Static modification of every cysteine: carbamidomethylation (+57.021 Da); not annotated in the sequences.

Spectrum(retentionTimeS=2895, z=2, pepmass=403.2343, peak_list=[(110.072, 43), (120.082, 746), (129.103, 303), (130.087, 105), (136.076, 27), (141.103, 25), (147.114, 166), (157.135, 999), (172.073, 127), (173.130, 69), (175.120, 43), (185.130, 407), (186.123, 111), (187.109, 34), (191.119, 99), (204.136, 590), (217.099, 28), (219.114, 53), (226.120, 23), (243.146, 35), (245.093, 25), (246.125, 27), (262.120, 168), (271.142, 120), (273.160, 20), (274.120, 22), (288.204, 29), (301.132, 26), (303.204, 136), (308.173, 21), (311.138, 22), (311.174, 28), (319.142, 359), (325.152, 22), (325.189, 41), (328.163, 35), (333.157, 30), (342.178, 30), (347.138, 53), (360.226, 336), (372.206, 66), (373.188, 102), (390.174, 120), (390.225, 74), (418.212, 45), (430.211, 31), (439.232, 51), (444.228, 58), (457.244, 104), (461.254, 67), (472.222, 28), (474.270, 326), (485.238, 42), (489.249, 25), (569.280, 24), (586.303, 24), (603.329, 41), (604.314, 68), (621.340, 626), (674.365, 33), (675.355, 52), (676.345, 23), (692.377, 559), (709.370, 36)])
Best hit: LAFNGVGK (prob. 0.99)
Modified residues: none
Precursor mass error: +5.8 ppm
Matched intensity: 82%
Bond coverage: 7 of 7
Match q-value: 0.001
Protein: ATP synthase subunit gamma (ATP3, A0A1D8PRY3)
Taxon: Candida albicans
Observed mass: 804.454 Da
Stretches of unproven order: none
Fragment ions: a2 at 157.135 | Imm-F at 120.082 | y6 at 621.340 | y2 at 204.136 | y7 at 692.377 | b2 at 185.130 | internal FNG at 319.142 | y4 at 360.226 | y5 at 474.270 | y1-H2O at 129.103 | internal FN at 262.120 | y1 at 147.114 | y3 at 303.204 | internal NG at 172.073 | internal NGV at 271.142 | y2-H2O at 186.123 | y1-NH3 at 130.087 | y5-NH3 at 457.244 | internal AF-CO at 191.119 | y6-NH3 at 604.314 | internal AF at 219.114 | y7-NH3 at 675.355 | internal FNGV at 418.212 | internal NGVG at 328.163 | y2-NH3 at 187.109 | internal AFN at 333.157 | y6 2+ at 311.174

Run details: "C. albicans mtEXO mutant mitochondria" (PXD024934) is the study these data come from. Sampled organism(s): Candida albicans. Conditions of this sample: material: isolated mitochondria; extract: FASP trypsin digest. The protease here was trypsin. Instrument: LTQ Orbitrap Elite; fragmentation: HCD.